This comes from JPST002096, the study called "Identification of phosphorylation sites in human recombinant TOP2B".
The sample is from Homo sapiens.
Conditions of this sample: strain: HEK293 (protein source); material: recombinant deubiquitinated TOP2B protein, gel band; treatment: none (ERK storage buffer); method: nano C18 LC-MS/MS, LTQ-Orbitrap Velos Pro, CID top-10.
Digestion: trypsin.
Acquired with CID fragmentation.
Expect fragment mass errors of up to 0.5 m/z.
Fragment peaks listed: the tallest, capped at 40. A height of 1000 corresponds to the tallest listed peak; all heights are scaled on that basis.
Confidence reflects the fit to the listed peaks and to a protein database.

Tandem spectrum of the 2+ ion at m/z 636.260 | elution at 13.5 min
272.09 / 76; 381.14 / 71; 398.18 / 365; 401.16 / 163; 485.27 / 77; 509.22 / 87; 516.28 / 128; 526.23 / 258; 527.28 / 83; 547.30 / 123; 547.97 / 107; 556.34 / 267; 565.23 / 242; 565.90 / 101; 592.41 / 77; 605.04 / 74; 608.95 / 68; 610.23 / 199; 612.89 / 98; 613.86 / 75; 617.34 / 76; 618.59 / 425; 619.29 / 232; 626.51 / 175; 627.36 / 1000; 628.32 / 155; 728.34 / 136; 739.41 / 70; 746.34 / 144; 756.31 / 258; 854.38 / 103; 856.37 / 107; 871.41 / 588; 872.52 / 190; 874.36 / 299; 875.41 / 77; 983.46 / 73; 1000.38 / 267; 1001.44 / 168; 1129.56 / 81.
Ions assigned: 871.41 is y7, 398.18 is y3, 874.36 is b8, 1000.38 is y8, 556.34 is y9-H2O^2, 526.23 is y4, 756.31 is y6, 565.23 is y9^2, 610.23 is y5-NH3, 872.52 is y7+i, 1001.44 is y8+i, 401.16 is b4, 746.34 is b7, 728.34 is b7-H2O, 516.28 is b5, 856.37 is b8-H2O, 854.38 is y7-NH3, 509.22 is y4-NH3, 527.28 is y4+i, 1129.56 is y9, 875.41 is b8+i, 272.09 is b3, 617.34 is a6, 983.46 is y8-NH3, 381.14 is y3-NH3, 739.41 is y6-NH3
Hits:
* AAEEDETQNQH, 0.99
Calculated mass: 1270.5062 Da
Intensity explained: 62%
Backbone bonds with an ion: 6 of 10
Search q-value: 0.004
Protein: DNA topoisomerase 2-beta (TOP2B, Q02880)
Organism: Homo sapiens
Measured neutral mass: 1270.505 Da
Specificity: one end was not made by the enzyme